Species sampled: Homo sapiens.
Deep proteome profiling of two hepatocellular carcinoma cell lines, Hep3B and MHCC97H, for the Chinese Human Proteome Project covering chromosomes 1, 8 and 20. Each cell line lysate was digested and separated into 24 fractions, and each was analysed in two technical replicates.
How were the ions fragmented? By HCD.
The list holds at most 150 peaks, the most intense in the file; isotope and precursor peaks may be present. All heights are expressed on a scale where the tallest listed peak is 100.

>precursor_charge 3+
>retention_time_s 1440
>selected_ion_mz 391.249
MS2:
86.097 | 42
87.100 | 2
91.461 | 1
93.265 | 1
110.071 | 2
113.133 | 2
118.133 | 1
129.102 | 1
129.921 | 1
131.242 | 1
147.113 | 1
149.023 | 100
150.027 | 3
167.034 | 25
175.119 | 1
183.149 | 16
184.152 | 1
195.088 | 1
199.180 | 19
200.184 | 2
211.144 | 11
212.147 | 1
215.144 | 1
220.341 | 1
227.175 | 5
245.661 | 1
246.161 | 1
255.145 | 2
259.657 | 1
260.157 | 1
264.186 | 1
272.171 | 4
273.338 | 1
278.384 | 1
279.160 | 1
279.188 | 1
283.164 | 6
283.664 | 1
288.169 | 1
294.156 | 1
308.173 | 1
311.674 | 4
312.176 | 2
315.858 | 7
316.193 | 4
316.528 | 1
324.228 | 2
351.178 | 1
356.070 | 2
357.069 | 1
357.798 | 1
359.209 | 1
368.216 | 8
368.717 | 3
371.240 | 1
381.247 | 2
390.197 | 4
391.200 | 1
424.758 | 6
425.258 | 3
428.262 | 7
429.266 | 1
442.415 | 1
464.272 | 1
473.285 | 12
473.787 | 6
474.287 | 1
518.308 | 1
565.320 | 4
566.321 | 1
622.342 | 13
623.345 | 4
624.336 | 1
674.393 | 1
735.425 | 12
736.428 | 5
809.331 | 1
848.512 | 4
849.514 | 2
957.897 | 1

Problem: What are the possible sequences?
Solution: ILPLLGHGVPR - confident, 99%

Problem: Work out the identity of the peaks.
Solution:
86.10 immonium L/I
87.10 immonium L/I iso1
110.07 immonium H
175.12 y1
183.15 internal LP-CO
184.15 internal LP-CO iso1
195.09 internal GH
199.18 a2
200.18 a2 iso1
211.14 internal LP
212.15 internal LP iso1
227.18 b2
255.15 y2-NH3
272.17 y2
283.16 y5^2
283.66 y5^2 iso1
294.16 internal HGV
308.17 internal LGH
311.67 y6^2
312.18 y6^2 iso1
315.86 y9^3
316.19 y9^3 iso1
316.53 y9^3 iso2
324.23 b3
351.18 internal GHGV
368.22 y7^2
368.72 y7^2 iso1
371.24 y3
381.25 internal PLLG
424.76 y8^2
425.26 y8^2 iso1
428.26 y4
429.27 y4 iso1
473.29 y9^2
473.79 y9^2 iso1
474.29 y9^2 iso2
518.31 internal PLLGH
565.32 y5
566.32 y5 iso1
622.34 y6
623.35 y6 iso1
735.43 y7
736.43 y7 iso1
848.51 y8
849.51 y8 iso1